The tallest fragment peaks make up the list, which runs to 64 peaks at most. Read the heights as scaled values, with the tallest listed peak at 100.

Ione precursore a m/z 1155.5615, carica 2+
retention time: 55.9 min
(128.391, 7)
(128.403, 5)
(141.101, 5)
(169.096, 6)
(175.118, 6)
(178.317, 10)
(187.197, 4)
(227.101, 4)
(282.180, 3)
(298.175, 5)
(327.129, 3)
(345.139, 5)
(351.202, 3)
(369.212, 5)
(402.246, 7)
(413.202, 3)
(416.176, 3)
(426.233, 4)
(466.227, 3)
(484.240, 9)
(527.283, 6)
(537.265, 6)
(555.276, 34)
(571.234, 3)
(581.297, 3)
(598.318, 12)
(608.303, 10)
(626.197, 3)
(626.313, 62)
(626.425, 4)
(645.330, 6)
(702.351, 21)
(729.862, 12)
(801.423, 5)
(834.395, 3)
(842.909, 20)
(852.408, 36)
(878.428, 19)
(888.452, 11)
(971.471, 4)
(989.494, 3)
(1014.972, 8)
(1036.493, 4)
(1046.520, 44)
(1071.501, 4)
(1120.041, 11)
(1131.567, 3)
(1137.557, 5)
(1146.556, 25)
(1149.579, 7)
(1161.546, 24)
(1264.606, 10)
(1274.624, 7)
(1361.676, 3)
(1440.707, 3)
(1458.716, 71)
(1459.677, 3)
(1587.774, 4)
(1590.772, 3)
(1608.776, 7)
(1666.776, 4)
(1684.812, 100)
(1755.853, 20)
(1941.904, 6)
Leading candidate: APLSGEAPEPSIDGTSVGGGEGGIR (99%)
Modified residues: none; Molecular formula: C96H156N28O38; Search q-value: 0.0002; Observed mass: 2309.108 Da; Order not fixed by the main ion series: G19-E21, G22-I24
Marked peaks: 141.101 a2; 169.096 b2; 175.118 y1; 227.101 internal PE; 282.180 b3; 298.175 internal PLS; 345.139 internal SGEA; 351.202 b4-H2O; 369.212 b4; 402.246 y4; 413.202 internal PSID; 426.233 b5; 484.240 internal PLSGE; 527.283 a6; 537.265 b6-H2O; 555.276 b6; 598.318 a7; 608.303 b7-H2O; 626.313 b7; 645.330 y7; 702.351 y8; 729.862 y16 2+; 801.423 y9; 834.395 b9-H2O; 842.909 y18 2+; 852.408 b9; 878.428 y19 2+; 888.452 y10; 971.471 y21 2+; 989.494 y11; 1014.972 y22 2+; 1036.493 b11; 1046.520 y12; 1120.041 y24 2+; 1131.567 b12-H2O; 1146.556 p-H2O 2+; 1149.579 b12; 1161.546 y13; 1264.606 b13; 1274.624 y14; 1361.676 y15; 1440.707 y16-H2O; 1458.716 y16; 1587.774 y17; 1590.772 b17-H2O; 1608.776 b17; 1684.812 y18; 1755.853 y19; 1941.904 y21

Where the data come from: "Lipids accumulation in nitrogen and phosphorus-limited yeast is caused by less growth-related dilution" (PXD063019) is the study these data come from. Species in the dataset: Yarrowia lipolytica and Rhodotorula toruloides. Recorded for this sample: strain: IFO0880; material: cells; method: label-free data-dependent acquisition, Orbitrap Fusion Lumos. Enzyme: trypsin. Acquired with HCD fragmentation.